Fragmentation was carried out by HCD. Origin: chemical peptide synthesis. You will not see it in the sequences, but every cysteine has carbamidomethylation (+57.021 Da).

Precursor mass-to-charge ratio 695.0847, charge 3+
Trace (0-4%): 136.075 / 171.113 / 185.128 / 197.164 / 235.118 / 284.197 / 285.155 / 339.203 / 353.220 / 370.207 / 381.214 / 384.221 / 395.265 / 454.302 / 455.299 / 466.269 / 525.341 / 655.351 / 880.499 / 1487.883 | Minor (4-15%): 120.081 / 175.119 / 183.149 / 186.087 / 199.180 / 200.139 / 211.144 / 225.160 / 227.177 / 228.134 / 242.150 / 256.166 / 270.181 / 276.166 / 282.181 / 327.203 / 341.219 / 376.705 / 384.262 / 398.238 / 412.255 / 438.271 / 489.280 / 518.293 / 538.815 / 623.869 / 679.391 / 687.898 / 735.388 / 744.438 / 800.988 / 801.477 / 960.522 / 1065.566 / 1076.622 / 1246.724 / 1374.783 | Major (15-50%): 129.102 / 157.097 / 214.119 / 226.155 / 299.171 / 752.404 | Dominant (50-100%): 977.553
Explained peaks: 129.102 is a2+, 157.097 is b2+, 171.113 is int GL, 175.119 is y1+, 186.087 is int QG, 199.180 is int LL-CO, 200.139 is int NL-CO, 214.119 is int VN, 226.155 is int PK, 227.177 is int LL, 228.134 is int NL, 235.118 is int PH, 242.150 is int LQ, 256.166 is b3+, 270.181 is int GLV, 276.166 is y2+, 299.171 is int LQG, 327.203 is int VNL, 341.219 is int NLL, 370.207 is b4+, 376.705 is y6++, 398.238 is int QGLV, 412.255 is int LLQG, 454.302 is int NLLL, 466.269 is b5-NH3+, 489.280 is y8++, 518.293 is y4+, 538.815 is y9++, 623.869 is y11++, 655.351 is y5+, 687.898 is y12++, 744.438 is y13++, 752.404 is y6+, 880.499 is y7+, 960.522 is y8-NH3+, 977.553 is y8+, 1076.622 is y9+, 1246.724 is y11+, 1374.783 is y12+
Suggested sequence: GVVNLLLQGLVPKPHLETR
Confidence in the match: 99%
Modifications: none
Elemental formula: C95H163N27O25
Bonds covered: 14 of 18
Measured neutral mass: 2082.232 Da